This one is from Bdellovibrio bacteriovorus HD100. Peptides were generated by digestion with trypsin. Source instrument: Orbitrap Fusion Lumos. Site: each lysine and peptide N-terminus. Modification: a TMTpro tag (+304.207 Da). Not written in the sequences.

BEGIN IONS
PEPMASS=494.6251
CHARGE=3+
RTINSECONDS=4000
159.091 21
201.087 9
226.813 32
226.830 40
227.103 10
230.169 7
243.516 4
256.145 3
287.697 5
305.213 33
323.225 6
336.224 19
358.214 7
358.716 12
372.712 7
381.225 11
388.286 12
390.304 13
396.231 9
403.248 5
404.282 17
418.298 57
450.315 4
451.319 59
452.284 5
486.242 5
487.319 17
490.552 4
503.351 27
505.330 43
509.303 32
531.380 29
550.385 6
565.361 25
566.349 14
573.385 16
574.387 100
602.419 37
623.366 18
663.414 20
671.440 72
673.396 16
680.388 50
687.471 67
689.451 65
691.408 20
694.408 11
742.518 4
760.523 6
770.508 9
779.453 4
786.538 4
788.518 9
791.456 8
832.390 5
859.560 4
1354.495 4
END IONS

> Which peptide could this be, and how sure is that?
LSWPENK, probability 99%

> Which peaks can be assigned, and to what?
* 451.32 = y1
* 565.36 = y2
* 694.41 = y3
* 791.46 = y4
* 396.23 = y4^2
* 418.30 = b1
* 505.33 = b2
* 691.41 = b3
* 487.32 = b2-18
* 673.40 = b3-18
* 390.30 = a1
* 663.41 = a3
* 159.09 = Imm-W
* 305.21 = cleaved tag

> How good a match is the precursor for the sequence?
The computed m/z is 494.6251; the error is therefore 0.0 ppm.

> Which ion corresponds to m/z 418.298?
It is b1 at m/z 418.298: the first residue (L), charge 1+.

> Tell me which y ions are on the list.
y1, y2, y3 and y4.

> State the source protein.
Putative soluble lytic transglycosylase (mltE, Q6MNV6), residues 463 to 469.